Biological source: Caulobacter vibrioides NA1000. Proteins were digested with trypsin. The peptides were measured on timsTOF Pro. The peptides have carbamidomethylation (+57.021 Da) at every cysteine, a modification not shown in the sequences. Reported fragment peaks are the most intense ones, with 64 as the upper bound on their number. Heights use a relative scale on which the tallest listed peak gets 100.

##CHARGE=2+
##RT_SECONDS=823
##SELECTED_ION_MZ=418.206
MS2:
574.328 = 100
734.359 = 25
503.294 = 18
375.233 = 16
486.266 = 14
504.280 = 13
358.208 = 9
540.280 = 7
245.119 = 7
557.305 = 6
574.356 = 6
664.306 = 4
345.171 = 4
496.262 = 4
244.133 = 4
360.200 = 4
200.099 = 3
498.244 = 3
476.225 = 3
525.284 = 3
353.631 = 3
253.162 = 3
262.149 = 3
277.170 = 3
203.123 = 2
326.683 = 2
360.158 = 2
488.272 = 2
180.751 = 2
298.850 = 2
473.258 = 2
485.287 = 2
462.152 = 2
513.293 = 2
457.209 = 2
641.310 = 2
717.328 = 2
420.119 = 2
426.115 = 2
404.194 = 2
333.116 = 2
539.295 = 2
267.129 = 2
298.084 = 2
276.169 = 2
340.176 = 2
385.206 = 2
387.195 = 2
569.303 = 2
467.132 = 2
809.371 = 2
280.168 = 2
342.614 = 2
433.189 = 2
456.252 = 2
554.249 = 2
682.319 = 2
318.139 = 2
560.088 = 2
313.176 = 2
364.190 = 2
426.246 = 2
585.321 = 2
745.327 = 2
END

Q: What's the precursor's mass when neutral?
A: Neutral mass = 2 × (m/z − 1.00728) = 834.397 Da.

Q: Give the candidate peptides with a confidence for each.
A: TCAQISR, probability 99%

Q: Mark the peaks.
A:
ion	m/z
y2	262.149
y3-17	358.208
y3	375.233
y4-17	486.266
y4	503.294
y5-17	557.305
y5	574.328
y6-17	717.328
y6	734.359

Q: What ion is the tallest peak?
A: m/z 574.328 = y5; the last 5 residues (AQISR), charge 1+.

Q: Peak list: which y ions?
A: y2, y3, y4, y5 and y6.

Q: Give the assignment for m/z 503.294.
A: m/z 503.294 is y4: the last 4 residues (QISR), charge 1+.

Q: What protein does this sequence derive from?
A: Fructose-1,6-bisphosphatase class 1 (fbp, Q9A8G9), residues 41 to 47.